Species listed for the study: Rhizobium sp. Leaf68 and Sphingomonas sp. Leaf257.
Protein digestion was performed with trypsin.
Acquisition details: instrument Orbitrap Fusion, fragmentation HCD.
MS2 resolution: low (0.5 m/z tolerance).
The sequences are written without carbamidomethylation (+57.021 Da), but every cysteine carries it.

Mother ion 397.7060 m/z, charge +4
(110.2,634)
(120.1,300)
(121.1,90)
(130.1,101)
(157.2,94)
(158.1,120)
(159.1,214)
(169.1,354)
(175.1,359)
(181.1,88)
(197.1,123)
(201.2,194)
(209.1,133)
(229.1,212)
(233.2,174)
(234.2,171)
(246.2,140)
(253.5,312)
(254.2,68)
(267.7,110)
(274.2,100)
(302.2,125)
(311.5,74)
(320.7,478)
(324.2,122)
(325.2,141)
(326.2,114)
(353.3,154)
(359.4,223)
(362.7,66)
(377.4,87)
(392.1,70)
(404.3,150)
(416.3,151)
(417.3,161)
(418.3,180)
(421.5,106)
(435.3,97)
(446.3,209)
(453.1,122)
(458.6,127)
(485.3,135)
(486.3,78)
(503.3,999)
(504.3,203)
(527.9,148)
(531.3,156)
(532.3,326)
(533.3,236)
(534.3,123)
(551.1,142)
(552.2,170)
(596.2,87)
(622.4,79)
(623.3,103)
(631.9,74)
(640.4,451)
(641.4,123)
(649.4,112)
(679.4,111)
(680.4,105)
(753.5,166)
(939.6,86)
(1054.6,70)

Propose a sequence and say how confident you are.
PVEAHDWLHGSLAR (0.99)

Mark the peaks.
110.2 (immonium H) | 157.2 (y1-H2O) | 158.1 (y1-NH3) | 159.1 (immonium W) | 169.1 (a2) | 175.1 (y1) | 197.1 (b2) | 229.1 (y2-NH3) | 246.2 (y2) | 267.7 (b5(2+)) | 320.7 (y6(2+)) | 325.2 (b6(2+)) | 359.4 (y3) | 362.7 (b9(3+)) | 377.4 (y7(2+)) | 418.3 (b7(2+)) | 446.3 (y4) | 485.3 (y5-H2O) | 503.3 (y5) | 504.3 (y5 iso1) | 527.9 (y9(2+)) | 596.2 (y10(2+)) | 622.4 (y6-H2O) | 631.9 (y11(2+)) | 640.4 (y6) | 641.4 (y6 iso1) | 649.4 (b6) | 753.5 (y7) | 939.6 (y8) | 1054.6 (y9)

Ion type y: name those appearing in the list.
y1, y2, y3, y4, y5, y6, y7, y8, y9, y10 and y11.

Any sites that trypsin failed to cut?
None were missed.